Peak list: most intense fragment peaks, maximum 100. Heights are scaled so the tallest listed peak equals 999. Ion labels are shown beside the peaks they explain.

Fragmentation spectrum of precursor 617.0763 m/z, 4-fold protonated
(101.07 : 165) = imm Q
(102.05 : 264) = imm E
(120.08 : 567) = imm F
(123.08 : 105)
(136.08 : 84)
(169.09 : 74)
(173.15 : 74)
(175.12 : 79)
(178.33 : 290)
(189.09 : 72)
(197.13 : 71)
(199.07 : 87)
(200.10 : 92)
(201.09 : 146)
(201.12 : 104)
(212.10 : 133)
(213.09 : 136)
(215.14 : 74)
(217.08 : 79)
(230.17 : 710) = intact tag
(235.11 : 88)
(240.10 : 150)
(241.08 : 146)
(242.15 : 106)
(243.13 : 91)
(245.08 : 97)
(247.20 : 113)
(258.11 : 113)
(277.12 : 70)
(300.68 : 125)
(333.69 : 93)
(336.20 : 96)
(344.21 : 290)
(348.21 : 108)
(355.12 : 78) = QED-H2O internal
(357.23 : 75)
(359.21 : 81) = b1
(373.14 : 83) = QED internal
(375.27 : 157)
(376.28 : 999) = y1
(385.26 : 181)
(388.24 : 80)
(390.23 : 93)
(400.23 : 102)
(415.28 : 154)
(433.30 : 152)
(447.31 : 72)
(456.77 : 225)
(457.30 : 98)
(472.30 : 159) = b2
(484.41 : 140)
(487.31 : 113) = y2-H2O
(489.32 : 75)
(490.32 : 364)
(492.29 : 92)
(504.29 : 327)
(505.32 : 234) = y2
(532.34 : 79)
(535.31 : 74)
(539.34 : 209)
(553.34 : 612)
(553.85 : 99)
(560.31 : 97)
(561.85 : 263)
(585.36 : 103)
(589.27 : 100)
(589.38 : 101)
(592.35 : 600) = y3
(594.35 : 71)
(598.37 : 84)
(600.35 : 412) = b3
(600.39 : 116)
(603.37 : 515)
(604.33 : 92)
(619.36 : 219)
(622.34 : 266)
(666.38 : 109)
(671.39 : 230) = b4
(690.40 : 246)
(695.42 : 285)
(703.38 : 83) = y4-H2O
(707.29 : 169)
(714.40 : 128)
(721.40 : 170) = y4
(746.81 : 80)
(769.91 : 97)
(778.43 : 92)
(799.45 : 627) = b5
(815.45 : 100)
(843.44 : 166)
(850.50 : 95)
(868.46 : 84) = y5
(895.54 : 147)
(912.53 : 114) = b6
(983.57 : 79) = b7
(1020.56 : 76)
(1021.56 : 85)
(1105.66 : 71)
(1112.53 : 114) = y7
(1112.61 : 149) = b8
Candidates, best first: {"[TMT6plex]-ELQAQIAELQEDFESEK[TMT6plex]": "99%"}
Chemical formula: C102[13C]8H175N23[15N]2O38 | Precursor mass error: +0.9 ppm | Protein match: Myosin-10 (Myh10, Q61879) | Protein positions: 1115-1131

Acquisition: Organism: Mus musculus. The sample: strain: C57BL/6J; material: quadriceps muscle; extract: TiO2 phosphopeptide enrichment (acetyl-lysine flow-through); sex: female; mixed groups: young, aged, aged + Corylin, pooled reference. The proteins were cleaved with trypsin. The measurements were made on Orbitrap Fusion Lumos.